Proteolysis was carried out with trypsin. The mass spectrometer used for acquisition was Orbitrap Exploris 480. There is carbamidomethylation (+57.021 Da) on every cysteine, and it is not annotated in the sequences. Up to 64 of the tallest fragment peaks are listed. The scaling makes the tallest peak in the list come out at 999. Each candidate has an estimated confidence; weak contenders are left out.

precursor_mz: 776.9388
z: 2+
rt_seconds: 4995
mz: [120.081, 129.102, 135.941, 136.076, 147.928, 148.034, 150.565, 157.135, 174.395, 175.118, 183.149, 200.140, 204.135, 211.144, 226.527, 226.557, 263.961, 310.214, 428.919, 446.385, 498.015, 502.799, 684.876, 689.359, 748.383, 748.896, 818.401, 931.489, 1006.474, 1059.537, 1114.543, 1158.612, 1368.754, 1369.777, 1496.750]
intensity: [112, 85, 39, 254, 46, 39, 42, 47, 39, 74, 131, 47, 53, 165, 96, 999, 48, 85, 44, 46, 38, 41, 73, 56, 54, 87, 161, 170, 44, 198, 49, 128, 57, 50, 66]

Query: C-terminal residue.
Arginine (R)

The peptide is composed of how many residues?
Peptide length = 14 residues.

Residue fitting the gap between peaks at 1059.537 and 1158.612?
The gap amounts to 99.075; the matching residue is valine (V) at residue mass 99.068.

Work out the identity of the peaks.
175.118	y1
689.359	y6
818.401	y7
931.489	y8
1059.537	y9
1158.612	y10
1368.754	y12
684.876	y12++
157.135	a2
310.214	int. PLV

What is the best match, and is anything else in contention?
LAPLVQLESQLADR
Certainty: 99%

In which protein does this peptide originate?
G-protein alpha subunit (FOMPIDRAFT_67446, S8ERB1, Fomitopsis schrenkii), residues 193 to 206.